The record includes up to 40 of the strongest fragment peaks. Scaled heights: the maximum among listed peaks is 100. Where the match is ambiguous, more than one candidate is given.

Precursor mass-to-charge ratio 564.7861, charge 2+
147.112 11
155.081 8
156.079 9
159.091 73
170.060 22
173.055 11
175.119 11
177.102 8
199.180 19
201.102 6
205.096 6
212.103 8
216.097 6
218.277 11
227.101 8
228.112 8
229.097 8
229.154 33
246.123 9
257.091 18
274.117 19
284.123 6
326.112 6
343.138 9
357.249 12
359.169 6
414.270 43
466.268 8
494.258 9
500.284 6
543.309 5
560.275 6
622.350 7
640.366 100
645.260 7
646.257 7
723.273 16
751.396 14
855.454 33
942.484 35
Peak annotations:
| m/z | ion |
|---|---|
| 147.112 | y1 |
| 357.249 | y3 |
| 414.270 | y4 |
| 543.309 | y5 |
| 640.366 | y6 |
| 855.454 | y8 |
| 942.484 | y9 |
| 274.117 | b2 |
| 622.350 | y6-H2O |
| 751.396 | y7-NH3 |
| 343.138 | b3-H2O |
| 246.123 | a2 |
| 155.081 | GP internal |
| 216.097 | SQ internal |
| 227.101 | PE internal |
| 284.123 | PEG internal |
| 494.258 | PEGPL internal |
| 159.091 | immonium W |
First choice: WSSQPEGPLK - 99%
Modifications: none; Error: -3.1 ppm; Share of listed intensity explained: 63%; Cleavages seen: 7 of 9; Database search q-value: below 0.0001; Protein: Protein AHNAK2 (AHNAK2, Q8IVF2); Protein's organism: Homo sapiens; Neutral mass: 1127.558 Da; Order not fixed by the main ion series: S3-Q4, P8-L9

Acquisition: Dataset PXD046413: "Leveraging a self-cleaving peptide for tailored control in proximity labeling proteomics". Origin (species): Homo sapiens. Conditions of this sample: material: cells; extract: streptavidin pull-down of biotinylated proteins. Protease used: trypsin. Instrument = Q Exactive HF. Charge deconvolution was applied to those fragments whose charge was readable.